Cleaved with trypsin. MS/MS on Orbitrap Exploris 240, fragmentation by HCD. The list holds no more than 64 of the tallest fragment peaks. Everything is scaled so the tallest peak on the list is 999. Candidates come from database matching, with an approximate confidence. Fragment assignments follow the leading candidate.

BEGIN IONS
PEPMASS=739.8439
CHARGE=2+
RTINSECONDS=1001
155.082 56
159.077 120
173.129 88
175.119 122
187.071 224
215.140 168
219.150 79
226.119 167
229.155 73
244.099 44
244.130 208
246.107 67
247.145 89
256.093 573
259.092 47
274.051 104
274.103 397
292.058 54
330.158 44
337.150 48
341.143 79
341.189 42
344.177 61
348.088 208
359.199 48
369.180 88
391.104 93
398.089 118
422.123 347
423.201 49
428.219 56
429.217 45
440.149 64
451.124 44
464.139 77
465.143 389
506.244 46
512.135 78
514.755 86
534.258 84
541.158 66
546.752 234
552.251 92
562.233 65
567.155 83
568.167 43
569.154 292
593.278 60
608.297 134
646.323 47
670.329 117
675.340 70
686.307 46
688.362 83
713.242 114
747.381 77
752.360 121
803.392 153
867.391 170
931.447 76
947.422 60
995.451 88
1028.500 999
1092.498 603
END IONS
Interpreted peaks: 159.077 (a2), 175.119 (y1), 187.071 (b2), 246.107 (a3), 256.093 (b3-H2O), 274.103 (b3), 341.143 (int PQD), 369.180 (b4-H2O), 423.201 (y3), 514.755 (y9-CH4SO^2+), 546.752 (y9^2+), 552.251 (y4), 688.362 (y6-CH4SO), 752.360 (y6), 803.392 (y7-CH4SO), 867.391 (y7), 931.447 (y8-CH4SO), 995.451 (y8), 1028.500 (y9-CH4SO), 1092.498 (y9)
Assignment: DASIPQDTVETM(+15.99)R
Confidence in the match: secure
Formula: C59H99N17O25S; Monoisotopic mass: 1477.6719 Da; Bond coverage: 9 of 12; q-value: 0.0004; Neutral mass: 1477.673 Da; Residues the ladder does not order: D1-A2, T8-V9, T11-M12